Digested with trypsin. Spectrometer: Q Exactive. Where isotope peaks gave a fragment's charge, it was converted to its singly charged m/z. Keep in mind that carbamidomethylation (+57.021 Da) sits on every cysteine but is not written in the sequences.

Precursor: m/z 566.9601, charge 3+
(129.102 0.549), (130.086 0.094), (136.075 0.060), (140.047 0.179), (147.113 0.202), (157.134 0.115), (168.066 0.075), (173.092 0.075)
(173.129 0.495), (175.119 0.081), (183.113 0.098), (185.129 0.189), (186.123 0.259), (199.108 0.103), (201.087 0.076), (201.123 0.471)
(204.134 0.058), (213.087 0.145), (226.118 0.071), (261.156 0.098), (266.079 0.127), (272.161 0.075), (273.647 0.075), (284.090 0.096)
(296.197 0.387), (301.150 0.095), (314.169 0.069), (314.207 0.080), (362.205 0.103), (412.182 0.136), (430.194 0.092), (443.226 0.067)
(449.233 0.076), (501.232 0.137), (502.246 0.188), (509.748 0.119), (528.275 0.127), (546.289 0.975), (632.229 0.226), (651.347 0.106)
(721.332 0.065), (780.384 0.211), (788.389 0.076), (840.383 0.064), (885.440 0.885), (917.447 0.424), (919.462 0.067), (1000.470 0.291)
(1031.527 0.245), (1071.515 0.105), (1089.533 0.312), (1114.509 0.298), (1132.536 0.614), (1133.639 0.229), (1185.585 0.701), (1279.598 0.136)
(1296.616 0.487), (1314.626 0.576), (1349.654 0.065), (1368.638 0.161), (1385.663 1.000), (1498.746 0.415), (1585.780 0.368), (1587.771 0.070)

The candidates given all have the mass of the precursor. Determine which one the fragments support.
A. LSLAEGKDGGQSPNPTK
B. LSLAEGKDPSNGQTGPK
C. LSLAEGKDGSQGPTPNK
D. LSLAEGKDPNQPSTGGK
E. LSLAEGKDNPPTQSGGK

D, namely LSLAEGKDPNQPSTGGK. Number of matched b and y ions: 11 for A, 12 for B, 12 for C, 18 for D and 13 for E.

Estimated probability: 99%
Marked peaks:
ion	m/z
y1-H2O	129.102
y1-NH3	130.086
y1	147.113
LA-CO internal	157.134
y4-NH3²⁺	173.092
a2	173.129
b2-H2O	183.113
LA internal	185.129
y2-H2O	186.123
AE internal	201.087
b2	201.123
y2	204.134
DP internal	213.087
QP internal	226.118
y3	261.156
SLA internal	272.161
y6²⁺	273.647
b3-H2O	296.197
GKD internal	301.150
LAE internal	314.169
b3	314.207
y4	362.205
EGKD internal	430.194
y9²⁺	443.226
y5	449.233
y6-H2O	528.275
y6	546.289
y8	788.389
y9	885.440
y10	1000.470
y12	1185.585
y13-H2O	1296.616
y13	1314.626
y14-NH3	1368.638
y14	1385.663
y15	1498.746
y16	1585.780